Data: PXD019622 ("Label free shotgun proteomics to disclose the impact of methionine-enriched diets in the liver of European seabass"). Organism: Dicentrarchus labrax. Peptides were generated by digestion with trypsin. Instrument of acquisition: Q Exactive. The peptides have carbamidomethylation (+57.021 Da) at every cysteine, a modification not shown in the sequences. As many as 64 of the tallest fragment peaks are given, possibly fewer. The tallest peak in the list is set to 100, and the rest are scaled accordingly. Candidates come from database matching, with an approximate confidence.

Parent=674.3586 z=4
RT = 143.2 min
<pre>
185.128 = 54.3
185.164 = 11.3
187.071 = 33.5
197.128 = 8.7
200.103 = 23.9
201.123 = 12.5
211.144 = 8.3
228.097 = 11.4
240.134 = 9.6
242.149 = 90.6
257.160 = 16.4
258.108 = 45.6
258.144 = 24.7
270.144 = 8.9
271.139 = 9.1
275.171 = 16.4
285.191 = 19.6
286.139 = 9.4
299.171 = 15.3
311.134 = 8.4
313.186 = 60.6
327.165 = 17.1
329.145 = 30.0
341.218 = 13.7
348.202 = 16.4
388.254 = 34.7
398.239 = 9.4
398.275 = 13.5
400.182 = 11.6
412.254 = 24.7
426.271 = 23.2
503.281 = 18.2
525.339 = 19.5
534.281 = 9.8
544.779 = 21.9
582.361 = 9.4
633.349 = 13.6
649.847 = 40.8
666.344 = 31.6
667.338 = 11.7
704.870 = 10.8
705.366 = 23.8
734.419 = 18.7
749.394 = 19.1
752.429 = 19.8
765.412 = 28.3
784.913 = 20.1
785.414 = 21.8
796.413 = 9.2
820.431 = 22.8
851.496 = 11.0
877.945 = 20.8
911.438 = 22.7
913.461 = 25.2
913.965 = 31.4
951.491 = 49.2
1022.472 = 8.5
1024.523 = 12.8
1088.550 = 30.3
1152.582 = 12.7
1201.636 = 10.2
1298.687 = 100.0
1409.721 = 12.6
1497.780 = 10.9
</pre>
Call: AIGAIVGSTVADAAAQPLHWVYDLQK 0.99
Precursor mass error: -4.6 ppm | Backbone bonds with an ion: 20 of 25 | Source protein: Crystallin J1C (A0A8C4I4B9) | Protein positions: 9-34 | Order not fixed by the main ion series: A1-I2, S8-V10, A15-Q16, Q25-K26
Fragment annotation: 185.128 [b2], 187.071 [int. AD], 200.103 [int. AQ], 201.123 [int. TV], 211.144 [int. PL], 242.149 [b3], 257.160 [y2-H2O], 258.108 [int. ADA], 258.144 [y2-NH3], 271.139 [int. AAQ], 275.171 [y2], 285.191 [a4], 286.139 [int. VAD], 313.186 [b4], 329.145 [int. ADAA], 341.218 [int. GAIV], 348.202 [int. PLH], 388.254 [y3], 398.275 [a5], 426.271 [b5], 503.281 [y4], 525.339 [b6], 534.281 [int. PLHW], 544.779 [y8^2+], 582.361 [b7], 633.349 [int. PLHWV], 649.847 [y10^2+], 666.344 [y5], 704.870 [y11-H2O^2+], 705.366 [y11-NH3^2+], 749.394 [y12^2+], 752.429 [b9-H2O], 765.412 [y6], 784.913 [y13^2+], 785.414 [y13^2+ isotope], 796.413 [int. PLHWVY], 820.431 [y14^2+], 851.496 [b10-H2O], 877.945 [y15^2+], 913.461 [y16^2+], 913.965 [y16^2+ isotope], 951.491 [y7], 1088.550 [y8], 1201.636 [y9], 1298.687 [y10], 1409.721 [y11-NH3], 1497.780 [y12]